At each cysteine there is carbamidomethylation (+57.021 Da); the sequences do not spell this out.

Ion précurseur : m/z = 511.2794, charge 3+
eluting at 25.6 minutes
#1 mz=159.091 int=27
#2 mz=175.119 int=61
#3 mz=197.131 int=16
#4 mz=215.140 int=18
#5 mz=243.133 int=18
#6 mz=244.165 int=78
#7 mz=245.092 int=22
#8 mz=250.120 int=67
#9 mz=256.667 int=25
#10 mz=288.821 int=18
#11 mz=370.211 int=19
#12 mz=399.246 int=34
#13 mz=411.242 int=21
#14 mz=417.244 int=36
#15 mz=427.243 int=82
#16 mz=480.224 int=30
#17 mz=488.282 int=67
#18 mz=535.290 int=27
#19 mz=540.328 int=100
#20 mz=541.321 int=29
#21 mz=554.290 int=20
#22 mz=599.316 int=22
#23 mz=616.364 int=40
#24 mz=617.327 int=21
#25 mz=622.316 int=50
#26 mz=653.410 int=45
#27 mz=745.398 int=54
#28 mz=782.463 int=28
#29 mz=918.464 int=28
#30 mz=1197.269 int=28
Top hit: GRNVIIEQSFGSPK
Match confidence: 0.99
Alternative assignments: none close
PTMs: none; Elemental formula: C67H110N20O21; Monoisotopic mass: 1530.8154 Da; Error: +0.6 ppm; Neutral mass: 1530.816 Da; Order taken from the database: G1-V4, F10-S12, P13-K14
Labelled peaks: y(2) (244.165); y(4)-H2O (370.211); a(4) (399.246); b(4) (427.243); y(5) (535.290); b(5) (540.328); y(6) (622.316); b(6) (653.410); b(7) (782.463)

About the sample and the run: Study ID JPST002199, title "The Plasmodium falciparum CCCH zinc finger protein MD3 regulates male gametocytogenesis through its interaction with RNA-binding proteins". Sample details: organism: Plasmodium falciparum. For digestion, trypsin was used. Fragmentation mode: HCD.